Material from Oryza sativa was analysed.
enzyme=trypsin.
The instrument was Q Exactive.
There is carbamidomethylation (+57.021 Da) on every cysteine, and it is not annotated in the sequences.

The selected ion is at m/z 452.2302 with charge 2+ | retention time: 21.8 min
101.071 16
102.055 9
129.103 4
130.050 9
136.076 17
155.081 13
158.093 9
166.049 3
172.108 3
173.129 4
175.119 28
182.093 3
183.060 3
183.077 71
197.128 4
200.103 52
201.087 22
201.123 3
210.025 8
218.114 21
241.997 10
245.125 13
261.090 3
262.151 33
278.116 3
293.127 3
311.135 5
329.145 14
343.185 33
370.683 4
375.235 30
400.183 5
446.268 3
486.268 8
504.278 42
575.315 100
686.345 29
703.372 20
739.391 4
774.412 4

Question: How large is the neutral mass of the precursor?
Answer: First m/z − 1.00728, then × 2: 902.446 Da.

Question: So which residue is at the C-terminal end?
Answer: It is arginine (R).

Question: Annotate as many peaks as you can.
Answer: 175.119 = y_1 +R | 262.151 = y_2 +S | 375.235 = y_3 +L | 504.278 = y_4 +E | 575.315 = y_5 +A | 703.372 = y_6 +Q | 774.412 = y_7 +A | 130.050 = b_1 +(+42.01)-S | 201.087 = b_2 +A | 329.145 = b_3 +Q | 400.183 = b_4 +A | 158.093 = y_1-NH3 | 245.125 = y_2-NH3 | 486.268 = y_4-H2O | 686.345 = y_6-NH3 | 343.185 = y_6-H2O++ | 183.077 = b_2-H2O | 311.135 = b_3-H2O | 102.055 = a_1 | 172.108 = int(AQ-CO) | 173.129 = int(LS-CO) | 200.103 = int(AQ) | 201.123 = int(LS) | 101.071 = immonium Q

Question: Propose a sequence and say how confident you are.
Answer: (+42.01)-SAQAELSR
Reliability: confident, 99%
Close rivals: none

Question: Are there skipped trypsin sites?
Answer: No, none.

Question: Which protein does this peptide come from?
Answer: 14-3-3-like protein GF14-B (GF14B, Q7XTE8), residues 2 to 9.

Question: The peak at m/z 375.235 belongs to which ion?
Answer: That's y_3 at m/z 375.235, in other words the last 3 residues (LSR), charge 1+.